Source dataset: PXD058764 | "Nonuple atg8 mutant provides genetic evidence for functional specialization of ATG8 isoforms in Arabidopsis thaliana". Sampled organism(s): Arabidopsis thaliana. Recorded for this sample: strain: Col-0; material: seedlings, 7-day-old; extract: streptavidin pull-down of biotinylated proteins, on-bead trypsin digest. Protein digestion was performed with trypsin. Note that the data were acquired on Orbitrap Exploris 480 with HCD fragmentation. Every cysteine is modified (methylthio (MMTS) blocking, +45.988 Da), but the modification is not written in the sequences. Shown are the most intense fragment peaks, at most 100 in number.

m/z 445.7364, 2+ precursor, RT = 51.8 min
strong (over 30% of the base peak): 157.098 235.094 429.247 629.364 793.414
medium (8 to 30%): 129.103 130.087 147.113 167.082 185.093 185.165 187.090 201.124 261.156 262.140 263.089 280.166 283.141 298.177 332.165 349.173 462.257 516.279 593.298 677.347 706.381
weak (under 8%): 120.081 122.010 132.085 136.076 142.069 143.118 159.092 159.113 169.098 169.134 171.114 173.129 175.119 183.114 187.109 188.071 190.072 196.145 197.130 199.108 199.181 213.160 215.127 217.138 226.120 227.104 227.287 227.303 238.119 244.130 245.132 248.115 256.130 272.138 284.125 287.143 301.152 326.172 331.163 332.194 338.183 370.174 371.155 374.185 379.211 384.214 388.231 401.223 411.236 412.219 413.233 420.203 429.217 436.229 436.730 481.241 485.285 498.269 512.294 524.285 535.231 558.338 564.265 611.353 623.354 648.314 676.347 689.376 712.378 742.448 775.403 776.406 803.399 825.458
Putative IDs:
* PSLMLSDK | near certain, 99%
Calculated mass: 889.4579 Da
Share of listed intensity explained: 38%
Backbone bonds with an ion: 7 of 7
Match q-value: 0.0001
Precursor neutral mass: 889.458 Da
Residues the ladder does not order: none
Fragment assignments:
| m/z | ion |
|---|---|
| 129.10 | y1-H2O |
| 130.09 | y1-NH3 |
| 147.11 | y1 |
| 157.10 | a2 |
| 167.08 | b2-H2O |
| 185.09 | b2 |
| 244.13 | y2-H2O |
| 262.14 | y2 |
| 280.17 | b3-H2O |
| 298.18 | b3 |
| 331.16 | y3-H2O |
| 332.17 | internal SLM |
| 349.17 | y3 |
| 401.22 | a4 |
| 429.22 | b4 |
| 436.73 | precursor-H2O++ |
| 462.26 | y4 |
| 593.30 | y5 |
| 706.38 | y6 |
| 775.40 | y7-H2O |
| 793.41 | y7 |